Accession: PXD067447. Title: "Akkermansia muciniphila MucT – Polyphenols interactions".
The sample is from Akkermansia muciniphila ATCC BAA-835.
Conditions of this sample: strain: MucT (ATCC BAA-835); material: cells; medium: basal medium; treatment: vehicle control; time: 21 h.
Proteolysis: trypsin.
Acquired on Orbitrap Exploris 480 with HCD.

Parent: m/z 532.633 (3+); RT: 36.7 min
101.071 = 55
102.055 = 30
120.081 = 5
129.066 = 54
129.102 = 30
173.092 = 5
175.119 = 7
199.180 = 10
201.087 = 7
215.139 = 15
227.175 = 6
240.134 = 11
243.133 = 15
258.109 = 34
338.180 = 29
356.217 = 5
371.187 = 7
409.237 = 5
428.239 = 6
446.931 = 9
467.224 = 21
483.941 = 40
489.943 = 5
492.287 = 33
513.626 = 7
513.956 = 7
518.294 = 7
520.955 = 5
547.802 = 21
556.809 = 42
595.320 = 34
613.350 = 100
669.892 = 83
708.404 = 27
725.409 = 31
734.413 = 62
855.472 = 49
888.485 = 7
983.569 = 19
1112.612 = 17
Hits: {"GAELLEKFLKEYR": "confident"}
Elemental formula: C74H118N18O21 | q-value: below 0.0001 | Protein's organism: Akkermansia muciniphila | Order taken from the database: none
Assignments: a(2) (101.071); immonium E (102.055); immonium F (120.081); b(2) (129.066); internal-AE-CO (173.092); y(1) (175.119); internal-LL-CO (199.180); internal-AE (201.087); internal-EL-CO (215.139); internal-LL (227.175); internal-EL (243.133); b(3) (258.109); y(2) (338.180); internal-ELL (356.217); y(6)^2 (428.239); y(10)^3 (446.931); y(3) (467.224); y(11)^3 (489.943); y(7)^2 (492.287); y(12)^3 (513.626); y(12)^3 M+1 (513.956); internal-LEKF (518.294); y(8)-H2O^2 (547.802); y(8)^2 (556.809); y(4) (595.320); y(9)^2 (613.350); y(10)^2 (669.892); y(5) (708.404); y(11)-H2O^2 (725.409); y(11)^2 (734.413); y(6) (855.472); b(8) (888.485); y(7) (983.569); y(8) (1112.612)